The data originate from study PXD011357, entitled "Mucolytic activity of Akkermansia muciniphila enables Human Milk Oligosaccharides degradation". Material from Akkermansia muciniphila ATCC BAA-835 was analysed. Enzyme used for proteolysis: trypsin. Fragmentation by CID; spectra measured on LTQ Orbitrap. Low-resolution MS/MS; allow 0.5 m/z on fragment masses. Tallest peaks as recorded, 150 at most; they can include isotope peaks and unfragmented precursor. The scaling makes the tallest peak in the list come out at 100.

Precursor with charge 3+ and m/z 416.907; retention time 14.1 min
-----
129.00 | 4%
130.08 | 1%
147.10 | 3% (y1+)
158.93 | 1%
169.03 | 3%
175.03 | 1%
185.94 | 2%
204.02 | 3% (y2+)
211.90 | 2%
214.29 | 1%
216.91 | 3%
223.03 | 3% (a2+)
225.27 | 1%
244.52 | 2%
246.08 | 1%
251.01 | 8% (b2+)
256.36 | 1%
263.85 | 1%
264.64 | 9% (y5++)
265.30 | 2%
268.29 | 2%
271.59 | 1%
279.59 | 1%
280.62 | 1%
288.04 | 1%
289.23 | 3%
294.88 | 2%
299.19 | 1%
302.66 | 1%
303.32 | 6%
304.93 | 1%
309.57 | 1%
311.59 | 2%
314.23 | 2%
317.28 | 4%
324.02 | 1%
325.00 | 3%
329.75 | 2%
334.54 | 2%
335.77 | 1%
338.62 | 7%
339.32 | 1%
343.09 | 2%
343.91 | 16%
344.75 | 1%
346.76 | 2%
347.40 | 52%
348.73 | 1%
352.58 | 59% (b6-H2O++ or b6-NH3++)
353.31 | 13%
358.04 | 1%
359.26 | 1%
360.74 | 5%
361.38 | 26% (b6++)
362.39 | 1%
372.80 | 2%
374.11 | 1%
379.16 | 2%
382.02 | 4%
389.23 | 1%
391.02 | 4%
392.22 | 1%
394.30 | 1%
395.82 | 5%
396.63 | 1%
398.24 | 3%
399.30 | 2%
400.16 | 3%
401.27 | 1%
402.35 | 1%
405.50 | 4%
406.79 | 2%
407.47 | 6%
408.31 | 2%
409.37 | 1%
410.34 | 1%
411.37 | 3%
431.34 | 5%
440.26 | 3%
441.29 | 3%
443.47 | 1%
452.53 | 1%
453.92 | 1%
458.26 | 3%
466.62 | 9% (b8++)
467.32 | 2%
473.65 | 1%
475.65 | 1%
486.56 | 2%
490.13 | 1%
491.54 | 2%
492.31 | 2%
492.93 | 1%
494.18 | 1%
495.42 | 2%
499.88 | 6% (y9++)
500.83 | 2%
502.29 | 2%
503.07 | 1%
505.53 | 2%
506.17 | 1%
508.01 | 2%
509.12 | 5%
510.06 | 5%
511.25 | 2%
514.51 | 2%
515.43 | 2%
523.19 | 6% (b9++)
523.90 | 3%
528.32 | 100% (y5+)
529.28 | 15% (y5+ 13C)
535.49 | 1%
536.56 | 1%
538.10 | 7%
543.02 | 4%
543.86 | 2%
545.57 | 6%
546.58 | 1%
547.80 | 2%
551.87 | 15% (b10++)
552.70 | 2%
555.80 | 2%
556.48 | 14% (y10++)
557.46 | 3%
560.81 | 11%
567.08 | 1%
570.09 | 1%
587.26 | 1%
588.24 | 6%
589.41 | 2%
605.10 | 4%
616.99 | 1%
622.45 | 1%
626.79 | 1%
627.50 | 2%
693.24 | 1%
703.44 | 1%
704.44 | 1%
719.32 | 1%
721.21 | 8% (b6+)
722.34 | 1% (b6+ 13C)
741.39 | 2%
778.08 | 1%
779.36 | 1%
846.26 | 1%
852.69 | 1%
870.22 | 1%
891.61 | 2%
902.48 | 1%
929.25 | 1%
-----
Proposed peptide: HLKENVPNIGK, confident
Modified residues: none
Theoretical neutral mass: 1247.6986 Da
Share of listed intensity explained: 45%
Bond coverage: 6 of 10
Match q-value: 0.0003
Protein: 2-isopropylmalate synthase (leuA, B2ULC1)
Protein positions: 187-197
Organism: Akkermansia muciniphila
Order taken from the database: K3-V6, P7-N8